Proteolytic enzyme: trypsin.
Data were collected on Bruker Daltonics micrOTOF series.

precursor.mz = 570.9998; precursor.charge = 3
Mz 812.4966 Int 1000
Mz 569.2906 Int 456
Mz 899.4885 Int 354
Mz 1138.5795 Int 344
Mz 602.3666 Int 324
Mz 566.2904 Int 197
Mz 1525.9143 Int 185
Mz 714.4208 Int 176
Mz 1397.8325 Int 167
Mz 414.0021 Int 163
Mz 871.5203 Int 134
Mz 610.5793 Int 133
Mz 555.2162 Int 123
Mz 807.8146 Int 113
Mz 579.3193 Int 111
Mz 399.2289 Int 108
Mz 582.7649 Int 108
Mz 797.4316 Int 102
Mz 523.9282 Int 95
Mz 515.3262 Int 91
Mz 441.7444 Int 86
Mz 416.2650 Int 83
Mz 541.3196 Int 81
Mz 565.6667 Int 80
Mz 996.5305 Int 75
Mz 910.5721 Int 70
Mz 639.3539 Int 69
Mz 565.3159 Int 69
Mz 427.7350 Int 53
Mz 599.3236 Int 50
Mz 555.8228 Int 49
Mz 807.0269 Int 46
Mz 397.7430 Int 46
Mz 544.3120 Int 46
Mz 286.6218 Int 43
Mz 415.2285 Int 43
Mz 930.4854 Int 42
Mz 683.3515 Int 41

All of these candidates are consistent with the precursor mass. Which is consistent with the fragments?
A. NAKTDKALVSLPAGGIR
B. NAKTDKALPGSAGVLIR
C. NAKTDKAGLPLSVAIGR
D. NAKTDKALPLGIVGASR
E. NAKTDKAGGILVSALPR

C
Totals of matched b and y ions: 3 for A, 4 for B, 9 for C, 4 for D and 3 for E.

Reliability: near certain
Fragment matches:
| m/z | ion |
|---|---|
| 812.4966 | y8 |
| 899.4885 | b9 |
| 602.3666 | y6 |
| 1525.9143 | y15 |
| 1397.8325 | y14 |
| 399.2289 | y4-NH3 |
| 515.3262 | y5 |
| 441.7444 | b9-NH3++ |
| 416.2650 | y4 |
| 996.5305 | b10 |
| 639.3539 | b13-H2O++ |
| 565.3159 | prec-NH3+++ |
| 397.7430 | y8-H2O++ |
| 415.2285 | b4 |